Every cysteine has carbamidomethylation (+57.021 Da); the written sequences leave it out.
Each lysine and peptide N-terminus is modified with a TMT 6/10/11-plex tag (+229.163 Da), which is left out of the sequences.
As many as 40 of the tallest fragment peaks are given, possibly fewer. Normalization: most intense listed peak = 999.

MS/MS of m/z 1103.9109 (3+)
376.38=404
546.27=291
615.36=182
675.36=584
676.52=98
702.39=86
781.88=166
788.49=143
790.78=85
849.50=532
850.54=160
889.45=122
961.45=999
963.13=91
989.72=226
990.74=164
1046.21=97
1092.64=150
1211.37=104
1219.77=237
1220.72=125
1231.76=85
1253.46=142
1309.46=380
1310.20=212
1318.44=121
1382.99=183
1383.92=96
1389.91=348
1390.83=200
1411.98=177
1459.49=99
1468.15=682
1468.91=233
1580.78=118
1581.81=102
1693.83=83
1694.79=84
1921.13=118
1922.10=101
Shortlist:
* SGAAVSM(ox)PGMMDTVLNLGLNDTTIEGLK [leaning, 75%]
* SGAAVSMPGM(ox)MDTVLNLGLNDTTIEGLK [doubtful, 10%]
* SGAAVSMPGMM(ox)DTVLNLGLNDTTIEGLK [doubtful, 10%]
Protein: Pyruvate, phosphate dikinase (PPDK, A0SNX6)
Taxon: Paratrimastix pyriformis
Explained peaks (first sequence): 376.38 -> y1 | 546.27 -> y3 | 615.36 -> b5 | 675.36 -> y4 | 676.52 -> y4+i | 702.39 -> b6 | 781.88 -> b14-H2O^2 | 788.49 -> y5 | 790.78 -> b14^2 | 849.50 -> b7 | 850.54 -> b7+i | 889.45 -> y6 | 961.45 -> b17^2 | 989.72 -> b18^2 | 1046.21 -> b19^2 | 1211.37 -> b22^2 | 1219.77 -> y9 | 1220.72 -> y9+i | 1309.46 -> b24-H2O^2 | 1318.44 -> b24^2 | 1382.99 -> b25^2 | 1389.91 -> y11 | 1390.83 -> y11+i | 1468.15 -> b27^2 | 1580.78 -> b14 | 1581.81 -> b14+i | 1693.83 -> b15 | 1694.79 -> b15+i | 1921.13 -> b17 | 1922.10 -> b17+i

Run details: Organism of origin: Paratrimastix pyriformis. Recorded for this sample: material: cells; tmt channels: differential centrifugation subcellular fractions (LOPIT). Protein digestion was performed with trypsin. Spectra were recorded on Orbitrap Fusion using CID fragmentation. Low-resolution MS/MS; allow 0.5 m/z on fragment masses.